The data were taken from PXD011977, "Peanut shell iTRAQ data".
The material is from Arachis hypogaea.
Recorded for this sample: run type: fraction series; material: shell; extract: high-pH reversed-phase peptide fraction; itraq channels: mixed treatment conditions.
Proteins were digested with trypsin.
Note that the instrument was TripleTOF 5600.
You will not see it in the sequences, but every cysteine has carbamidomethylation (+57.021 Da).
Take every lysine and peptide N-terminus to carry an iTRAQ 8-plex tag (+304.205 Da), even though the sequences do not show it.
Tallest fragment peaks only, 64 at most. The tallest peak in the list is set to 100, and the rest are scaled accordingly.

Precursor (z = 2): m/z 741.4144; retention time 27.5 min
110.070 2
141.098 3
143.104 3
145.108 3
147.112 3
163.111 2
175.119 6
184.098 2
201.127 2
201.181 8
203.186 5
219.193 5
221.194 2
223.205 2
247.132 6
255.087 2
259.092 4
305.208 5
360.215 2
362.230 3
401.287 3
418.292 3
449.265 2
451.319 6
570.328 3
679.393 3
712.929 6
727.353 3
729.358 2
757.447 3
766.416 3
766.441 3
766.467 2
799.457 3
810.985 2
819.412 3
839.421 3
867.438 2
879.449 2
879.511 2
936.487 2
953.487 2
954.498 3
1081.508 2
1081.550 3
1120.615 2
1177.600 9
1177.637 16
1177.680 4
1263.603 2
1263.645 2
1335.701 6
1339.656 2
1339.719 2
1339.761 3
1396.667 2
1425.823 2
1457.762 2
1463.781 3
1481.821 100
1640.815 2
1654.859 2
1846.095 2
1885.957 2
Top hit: GSFENLELIR
Match confidence: 0.90
Precursor error: -3.4 ppm | Neutral mass: 1480.814 Da | Residues whose order the peaks leave open: F3-E4, L6-E7
Ions assigned: 175.119: y1; 362.230: b1; 401.287: y3; 449.265: b2; 757.447: y6; 839.421: b5; 1081.550: b7; 1120.615: y9; 1177.600: b8-NH3; 1481.821: precursor